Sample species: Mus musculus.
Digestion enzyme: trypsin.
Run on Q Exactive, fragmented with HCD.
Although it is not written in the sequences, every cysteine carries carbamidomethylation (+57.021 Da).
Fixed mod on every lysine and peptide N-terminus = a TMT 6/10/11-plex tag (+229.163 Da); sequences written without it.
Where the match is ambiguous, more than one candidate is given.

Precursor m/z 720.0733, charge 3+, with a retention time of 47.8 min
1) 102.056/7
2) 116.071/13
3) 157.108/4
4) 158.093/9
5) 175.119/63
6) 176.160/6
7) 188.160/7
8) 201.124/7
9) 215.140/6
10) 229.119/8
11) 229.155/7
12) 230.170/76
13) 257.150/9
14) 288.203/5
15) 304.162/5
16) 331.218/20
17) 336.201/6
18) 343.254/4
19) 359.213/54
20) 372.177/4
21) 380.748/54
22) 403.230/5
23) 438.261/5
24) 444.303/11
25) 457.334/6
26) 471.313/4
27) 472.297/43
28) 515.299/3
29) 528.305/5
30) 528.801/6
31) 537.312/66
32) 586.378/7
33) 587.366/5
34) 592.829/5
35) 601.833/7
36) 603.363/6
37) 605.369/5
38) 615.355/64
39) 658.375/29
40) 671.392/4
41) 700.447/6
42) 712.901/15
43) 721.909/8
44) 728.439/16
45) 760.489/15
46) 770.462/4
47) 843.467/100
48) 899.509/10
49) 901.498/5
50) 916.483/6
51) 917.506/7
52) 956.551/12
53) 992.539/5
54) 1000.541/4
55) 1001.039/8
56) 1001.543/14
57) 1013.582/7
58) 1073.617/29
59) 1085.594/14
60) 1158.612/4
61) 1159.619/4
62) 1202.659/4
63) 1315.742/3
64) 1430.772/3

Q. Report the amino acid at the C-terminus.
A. Arginine, R.

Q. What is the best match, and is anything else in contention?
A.
1. EIE[Methyl]IDIEPTDKVER (90%)

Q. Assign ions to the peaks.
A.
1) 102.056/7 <E immonium>
2) 116.071/13 <?>
3) 157.108/4 <y1-H2O>
4) 158.093/9 <y1-NH3>
5) 175.119/63 <y1>
6) 176.160/6 <?>
7) 188.160/7 <?>
8) 201.124/7 <ID-CO internal>
9) 215.140/6 <?>
10) 229.119/8 <ID internal>
11) 229.155/7 <IE[Methyl]-CO internal>
12) 230.170/76 <whole tag>
13) 257.150/9 <IE[Methyl] internal>
14) 288.203/5 <?>
15) 304.162/5 <y2>
16) 331.218/20 <a1>
17) 336.201/6 <?>
18) 343.254/4 <?>
19) 359.213/54 <b1>
20) 372.177/4 <E[Methyl]ID internal>
21) 380.748/54 <y4++>
22) 403.230/5 <y3>
23) 438.261/5 <y5++>
24) 444.303/11 <a2>
25) 457.334/6 <KV internal>
26) 471.313/4 <?>
27) 472.297/43 <b2>
28) 515.299/3 <?>
29) 528.305/5 <y7-H2O++>
30) 528.801/6 <y7-NH3++>
31) 537.312/66 <y7++>
32) 586.378/7 <KVE internal>
33) 587.366/5 <a3>
34) 592.829/5 <y8-H2O++>
35) 601.833/7 <y8++>
36) 603.363/6 <?>
37) 605.369/5 <?>
38) 615.355/64 <b3>
39) 658.375/29 <y9++>
40) 671.392/4 <PTDK internal>
41) 700.447/6 <a4>
42) 712.901/15 <?>
43) 721.909/8 <?>
44) 728.439/16 <b4>
45) 760.489/15 <y4>
46) 770.462/4 <PTDKV internal>
47) 843.467/100 <b5>
48) 899.509/10 <PTDKVE internal>
49) 901.498/5 <?>
50) 916.483/6 <?>
51) 917.506/7 <?>
52) 956.551/12 <b6>
53) 992.539/5 <?>
54) 1000.541/4 <?>
55) 1001.039/8 <?>
56) 1001.543/14 <?>
57) 1013.582/7 <?>
58) 1073.617/29 <y7>
59) 1085.594/14 <b7>
60) 1158.612/4 <?>
61) 1159.619/4 <?>
62) 1202.659/4 <y8>
63) 1315.742/3 <y9>
64) 1430.772/3 <y10>

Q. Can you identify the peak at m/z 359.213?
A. m/z 359.213 represents b1, namely the first residue (E), charge 1+.